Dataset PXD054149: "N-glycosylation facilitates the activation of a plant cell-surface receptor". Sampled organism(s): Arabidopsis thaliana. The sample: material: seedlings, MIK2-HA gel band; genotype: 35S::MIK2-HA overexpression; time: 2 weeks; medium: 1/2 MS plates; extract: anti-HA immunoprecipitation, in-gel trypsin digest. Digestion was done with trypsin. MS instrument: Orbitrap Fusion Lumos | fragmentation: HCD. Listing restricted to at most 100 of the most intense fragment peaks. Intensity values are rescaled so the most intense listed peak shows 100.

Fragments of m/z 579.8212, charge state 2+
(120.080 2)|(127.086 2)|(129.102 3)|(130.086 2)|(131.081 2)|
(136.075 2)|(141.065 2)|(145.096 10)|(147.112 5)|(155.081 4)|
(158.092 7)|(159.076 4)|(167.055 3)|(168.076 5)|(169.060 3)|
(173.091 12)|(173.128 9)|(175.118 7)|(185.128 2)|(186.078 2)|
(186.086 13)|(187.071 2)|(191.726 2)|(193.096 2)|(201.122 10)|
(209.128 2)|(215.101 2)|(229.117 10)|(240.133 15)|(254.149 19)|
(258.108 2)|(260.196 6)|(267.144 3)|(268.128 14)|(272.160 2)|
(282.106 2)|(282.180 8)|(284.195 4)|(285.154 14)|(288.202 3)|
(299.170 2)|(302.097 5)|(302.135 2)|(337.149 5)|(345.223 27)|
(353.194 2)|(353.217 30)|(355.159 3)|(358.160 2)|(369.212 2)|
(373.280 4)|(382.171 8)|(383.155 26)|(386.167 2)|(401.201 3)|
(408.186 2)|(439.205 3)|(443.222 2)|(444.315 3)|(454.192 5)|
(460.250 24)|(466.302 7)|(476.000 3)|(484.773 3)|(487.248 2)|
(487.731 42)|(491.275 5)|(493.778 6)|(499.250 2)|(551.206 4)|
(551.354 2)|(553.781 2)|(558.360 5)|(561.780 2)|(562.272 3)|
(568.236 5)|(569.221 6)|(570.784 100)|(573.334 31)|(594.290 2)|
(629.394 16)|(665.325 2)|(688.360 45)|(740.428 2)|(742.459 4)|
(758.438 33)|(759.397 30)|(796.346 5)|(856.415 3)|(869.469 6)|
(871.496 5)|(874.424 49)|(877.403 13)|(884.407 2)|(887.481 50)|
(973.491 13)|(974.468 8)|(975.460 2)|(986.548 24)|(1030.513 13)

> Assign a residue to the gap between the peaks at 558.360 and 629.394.
They sit 71.034 apart, and that matches alanine (A) (residue mass 71.037).

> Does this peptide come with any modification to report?
No modification to report.

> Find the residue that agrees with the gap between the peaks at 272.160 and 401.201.
The spacing comes out at 129.041. That corresponds to glutamate (E), residue mass 129.043.

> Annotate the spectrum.
y1-H2O	129.102
y1-NH3	130.086
a2	145.096
y1	147.112
b2-H2O	155.081
b2	173.091
b3-H2O	254.149
y2	260.196
b3	272.160
NAL internal	299.170
VEE internal	358.160
y3	373.280
EANA internal	386.167
b4	401.201
y4	444.315
y9-H2O++	484.773
y9++	493.778
y5	558.360
y6	629.394
y7-H2O	740.428
y7	758.438
y8-H2O	869.469
y8	887.481
y9	986.548

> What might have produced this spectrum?
ATVEEANALLK, 99%

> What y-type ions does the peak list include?
y1, y2, y3, y4, y5, y6, y7, y8 and y9.